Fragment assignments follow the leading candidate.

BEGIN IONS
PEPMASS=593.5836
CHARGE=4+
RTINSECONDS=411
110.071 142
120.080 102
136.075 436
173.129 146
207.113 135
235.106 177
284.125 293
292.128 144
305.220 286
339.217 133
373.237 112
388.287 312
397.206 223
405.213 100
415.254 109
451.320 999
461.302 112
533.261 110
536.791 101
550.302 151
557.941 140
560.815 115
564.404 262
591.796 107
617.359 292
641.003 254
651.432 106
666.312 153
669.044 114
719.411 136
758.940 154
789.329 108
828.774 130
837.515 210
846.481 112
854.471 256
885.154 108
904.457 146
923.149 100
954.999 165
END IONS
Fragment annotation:
451.32: y1
564.40: y2
651.43: y3
235.11: b2
292.13: b3
405.21: b4
837.52: b5
560.82: b8^2
617.36: b9^2
904.46: b14^2
207.11: a2
284.13: PGE internal
397.21: PGEL internal
136.08: imm. Y
ID: YAGLK[TMTpro]PGELPTC[Carbamidomethyl]ESLK[TMTpro]
Confidence: almost certain
Modifications: a TMTpro tag on K5, carbamidomethylation on C12 and a TMTpro tag on K16
Elemental formula: C94[13C]14H177N21[15N]4O31S
Mass error: -2.6 ppm
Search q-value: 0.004
Observed mass: 2370.305 Da
Stretches of unproven order: Y1-A2, P6-E8, P10-E13

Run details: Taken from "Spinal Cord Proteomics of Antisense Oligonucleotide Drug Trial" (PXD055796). Source organism: Homo sapiens. Recorded for this sample: run type: fraction series; material: spinal cord tissue; extract: high-pH reversed-phase peptide fraction; fraction: 86. Digestion was done with trypsin. Recorded with HCD fragmentation (instrument: Orbitrap Astral).